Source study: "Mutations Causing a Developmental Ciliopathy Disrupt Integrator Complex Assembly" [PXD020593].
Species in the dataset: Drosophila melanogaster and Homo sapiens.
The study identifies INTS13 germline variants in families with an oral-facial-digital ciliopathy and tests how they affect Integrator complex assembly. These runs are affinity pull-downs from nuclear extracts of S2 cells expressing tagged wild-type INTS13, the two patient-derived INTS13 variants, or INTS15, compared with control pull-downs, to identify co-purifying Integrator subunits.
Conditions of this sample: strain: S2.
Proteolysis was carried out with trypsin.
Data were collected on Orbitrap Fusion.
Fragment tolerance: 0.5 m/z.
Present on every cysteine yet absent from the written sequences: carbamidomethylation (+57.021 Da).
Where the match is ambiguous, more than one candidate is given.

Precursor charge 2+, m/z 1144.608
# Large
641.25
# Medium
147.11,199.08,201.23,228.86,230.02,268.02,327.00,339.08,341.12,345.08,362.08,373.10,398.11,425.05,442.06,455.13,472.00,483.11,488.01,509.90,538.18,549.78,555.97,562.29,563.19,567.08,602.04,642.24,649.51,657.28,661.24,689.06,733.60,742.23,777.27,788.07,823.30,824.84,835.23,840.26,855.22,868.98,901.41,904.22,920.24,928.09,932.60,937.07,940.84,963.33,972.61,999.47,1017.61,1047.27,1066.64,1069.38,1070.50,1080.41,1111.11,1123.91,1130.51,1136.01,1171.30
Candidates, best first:
1) ATGVSPSTSAGTTTTLLTPQQLR (90%)
Formula: C96H166N28O36
Theoretical neutral mass: 2287.2020 Da
Intensity explained: 28%
Cleavages seen: 7 of 22
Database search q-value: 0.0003
Protein: Negative elongation factor A (Nelf-A, Q86NP2)
Protein positions: 525-547
Organism: Drosophila melanogaster
Assigned peaks: [(641.25, "y5"), (742.23, "y6"), (937.07, "y18++"), (642.24, "y5 M+1"), (855.22, "y7"), (230.02, "b3"), (398.11, "b5-H2O or y3-H2O"), (1069.38, "y9"), (999.47, "b12-H2O"), (788.07, "b9")]